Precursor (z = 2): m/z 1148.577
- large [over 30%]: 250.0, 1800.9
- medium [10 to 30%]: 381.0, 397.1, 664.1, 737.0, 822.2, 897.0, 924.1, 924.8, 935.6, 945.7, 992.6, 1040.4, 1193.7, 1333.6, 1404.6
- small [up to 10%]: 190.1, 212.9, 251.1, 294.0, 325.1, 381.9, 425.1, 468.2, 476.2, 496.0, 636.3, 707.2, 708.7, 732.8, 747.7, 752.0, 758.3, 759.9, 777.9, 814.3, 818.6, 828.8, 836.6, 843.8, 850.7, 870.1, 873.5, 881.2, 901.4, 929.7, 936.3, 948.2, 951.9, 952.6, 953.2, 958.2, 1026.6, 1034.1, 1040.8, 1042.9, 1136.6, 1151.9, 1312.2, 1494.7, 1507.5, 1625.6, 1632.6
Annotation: 707.2 y6 | 822.2 y7 +D | 935.6 y8 +L | 1333.6 y12 | 1404.6 y13 +A | 1632.6 y15 +LD | 1800.9 y17 +PA | 936.3 y18^2 +A | 212.9 b2 +[Gln->pyro-Glu]-QT | 425.1 b4 +PD | 496.0 b5 +A | 664.1 b7 +PA | 397.1 a4 | 468.2 a5 | 636.3 a7
First choice: [Gln->pyro-Glu]-QTPDAPALDAADLVLDYAGLQR 0.99
Mods: cyclisation to pyroglutamate on the N-terminus | Elemental formula: C101H158N26O35 | Calculated mass: 2295.1383 Da | Observed mass: 2295.139 Da

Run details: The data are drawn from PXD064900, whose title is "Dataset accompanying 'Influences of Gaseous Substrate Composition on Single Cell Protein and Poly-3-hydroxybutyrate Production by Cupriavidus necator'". Origin (species): Cupriavidus necator H16. Cell lysis and trypsin digestion by pressure cycling; nanoLC 240 min on Ultimate 3000 with Orbitrap Fusion Lumos, data-dependent OT-IT acquisition; label-free quantification in Proteome Discoverer. Conditions of this sample: strain: H16 (ATCC 17699); material: cell pellet; medium: defined minimal medium DSM 55 modified. The protease used was trypsin. The data come from Orbitrap Fusion Lumos. Low-resolution MS/MS; allow 0.5 m/z on fragment masses.